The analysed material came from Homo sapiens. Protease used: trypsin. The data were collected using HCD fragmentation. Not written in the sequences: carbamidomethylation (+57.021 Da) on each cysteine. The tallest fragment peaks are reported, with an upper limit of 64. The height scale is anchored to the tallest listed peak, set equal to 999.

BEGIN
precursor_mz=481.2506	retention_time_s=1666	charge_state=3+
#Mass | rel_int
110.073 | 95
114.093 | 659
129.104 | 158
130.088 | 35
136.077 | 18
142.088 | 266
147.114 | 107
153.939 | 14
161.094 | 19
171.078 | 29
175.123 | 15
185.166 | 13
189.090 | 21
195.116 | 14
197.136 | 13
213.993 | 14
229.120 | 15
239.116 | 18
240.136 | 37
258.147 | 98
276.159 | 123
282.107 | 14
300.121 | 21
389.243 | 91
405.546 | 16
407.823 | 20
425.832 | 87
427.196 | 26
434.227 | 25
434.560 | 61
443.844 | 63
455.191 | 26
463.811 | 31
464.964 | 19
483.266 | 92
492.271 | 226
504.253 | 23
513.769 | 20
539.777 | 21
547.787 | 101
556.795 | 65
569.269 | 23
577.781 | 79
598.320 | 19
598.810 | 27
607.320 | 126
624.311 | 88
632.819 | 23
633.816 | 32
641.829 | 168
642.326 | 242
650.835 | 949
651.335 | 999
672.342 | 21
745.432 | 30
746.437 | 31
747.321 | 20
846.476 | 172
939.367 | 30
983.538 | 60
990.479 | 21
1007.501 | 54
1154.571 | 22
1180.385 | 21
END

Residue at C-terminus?
Lysine (K).

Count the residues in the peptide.
It contains 12 residues.

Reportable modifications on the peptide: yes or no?
Reportable modification: yes; acetylation on the N-terminus.

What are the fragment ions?
H immonium (110.073); a1+ (114.093); y1-H2O+ (129.104); y1-NH3+ (130.088); b1+ (142.088); y1+ (147.114); int ST-CO (161.094); int ST-H2O (171.078); int ST (189.090); b2+ (229.120); int HT (239.116); y2-H2O+ (258.147); y2+ (276.159); y3+ (389.243); y11+++ (434.227); int STEH (455.191); y8-H2O++ (483.266); y8++ (492.271); y9-H2O++ (547.787); y9++ (556.795); y10-NH3++ (598.810); y10++ (607.320); y11-H2O++ (641.829); y11-NH3++ (642.326); y11++ (650.835); y11++ 13C (651.335); y6+ (745.432); y7+ (846.476); y8+ (983.538)

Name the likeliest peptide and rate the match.
[+42.0106]-VSTEHTNNKIEK (confidence 0.99)